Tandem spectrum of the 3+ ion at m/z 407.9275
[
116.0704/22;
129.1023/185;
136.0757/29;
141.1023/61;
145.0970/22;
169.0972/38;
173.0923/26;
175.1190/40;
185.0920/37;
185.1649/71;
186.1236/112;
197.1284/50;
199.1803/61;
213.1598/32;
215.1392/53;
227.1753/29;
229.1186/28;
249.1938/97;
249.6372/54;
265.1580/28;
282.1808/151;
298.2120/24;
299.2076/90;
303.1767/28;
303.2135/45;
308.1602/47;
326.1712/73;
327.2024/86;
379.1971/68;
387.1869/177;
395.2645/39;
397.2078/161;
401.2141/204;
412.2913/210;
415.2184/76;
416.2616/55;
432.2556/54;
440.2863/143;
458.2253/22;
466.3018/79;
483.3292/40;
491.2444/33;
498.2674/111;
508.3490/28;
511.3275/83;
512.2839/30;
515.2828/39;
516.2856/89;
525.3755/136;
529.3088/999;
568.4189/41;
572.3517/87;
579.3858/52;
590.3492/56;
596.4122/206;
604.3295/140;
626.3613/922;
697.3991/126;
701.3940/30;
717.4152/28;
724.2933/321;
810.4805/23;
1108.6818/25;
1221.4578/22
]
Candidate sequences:
* (+57.02)-IKIIAPPERK (confidence 45%)
* IK(+57.02)IIAPPERK (confidence 40%)
Annotated peaks, assuming the first: 303.21 y2 +RK, 432.26 y3 +E, 529.31 y4 +P, 265.16 y4++, 626.36 y5 +P, 697.40 y6 +A, 810.48 y7 +I, 299.21 b2 +(+57.02)-IK, 412.29 b3 +I, 525.38 b4 +I, 596.41 b5 +A, 129.10 y1-H2O, 512.28 y4-NH3, 282.18 b2-NH3, 141.10 b2-H2O++, 395.26 b3-NH3, 508.35 b4-NH3, 579.39 b5-NH3, 568.42 a5, 169.10 internal AP, 199.18 internal II-CO, 227.18 internal II, 298.21 internal IIA

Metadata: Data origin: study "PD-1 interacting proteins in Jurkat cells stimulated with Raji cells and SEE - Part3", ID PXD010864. This sample is of Homo sapiens origin. Affinity purification-mass spectrometry of Twin-Strep-tagged PD-1 expressed in Jurkat T cells to define the PD-1 interactome after contact with Raji B cells, with or without PD-L1 and the superantigen SEE. Cells were lysed before or 2 and 5 min after contact, with untagged PD-1 Jurkat cells as specificity controls, in three biological replicates. The runs here are peak lists from data-dependent runs used for spectral library building. Sample conditions: strain: Jurkat T cells with Raji B cells; material: cell lysate; extract: Strep-Tactin affinity purification of PD-1 complexes. Digestion enzyme: trypsin. For these measurements the instrument was Orbitrap Fusion Lumos. The peak lists were processed by MaxQuant, which moves fragments of known charge to their 1+ m/z.